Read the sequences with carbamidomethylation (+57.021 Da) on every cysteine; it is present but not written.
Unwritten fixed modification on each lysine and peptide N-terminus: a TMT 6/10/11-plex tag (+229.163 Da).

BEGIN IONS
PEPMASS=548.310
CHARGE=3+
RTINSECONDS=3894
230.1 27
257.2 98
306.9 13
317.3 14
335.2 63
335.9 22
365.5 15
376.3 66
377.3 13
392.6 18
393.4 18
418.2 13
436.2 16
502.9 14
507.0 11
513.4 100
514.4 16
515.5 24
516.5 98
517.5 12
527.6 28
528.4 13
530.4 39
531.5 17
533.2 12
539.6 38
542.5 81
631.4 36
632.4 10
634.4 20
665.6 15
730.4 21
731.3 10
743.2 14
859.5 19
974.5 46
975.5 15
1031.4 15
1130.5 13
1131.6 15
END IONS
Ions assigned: y2(2+) (257.2), y3(2+) (306.9), b1 (317.3), y4(2+) (335.2), y1 (376.3), y1 13C (377.3), y7(2+) (507.0), y2 (513.4), y2 13C (514.4), b9(2+) (516.5), p-H2O(3+) (542.5), b5 (631.4), b5 13C (632.4), b11(2+) (634.4), b6 (730.4), b6 13C (731.3), b7 (859.5), b8 (974.5), b8 13C (975.5), b9 (1031.4), b10 (1130.5)
Rank 1: SGGTVVEN[+0.9840]GVHK (prob. 99%)
Mods: deamidation on N8
Elemental formula: C65[13C]8H121N17[15N]2O23
Calculated monoisotopic mass: 1641.9092 Da
Stretches of unproven order: G2-V5

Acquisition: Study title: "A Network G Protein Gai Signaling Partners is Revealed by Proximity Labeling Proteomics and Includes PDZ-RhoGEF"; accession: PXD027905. The sample analysed here came from Homo sapiens. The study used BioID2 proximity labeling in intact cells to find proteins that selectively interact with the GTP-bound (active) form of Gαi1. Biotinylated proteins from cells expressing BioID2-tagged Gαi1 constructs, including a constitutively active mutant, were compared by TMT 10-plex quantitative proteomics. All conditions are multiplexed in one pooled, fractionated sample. The peptides result from digestion with trypsin. Fragment spectra were generated by CID and measured on Orbitrap Fusion. Fragments were measured at unit resolution, so match them within 0.5 m/z.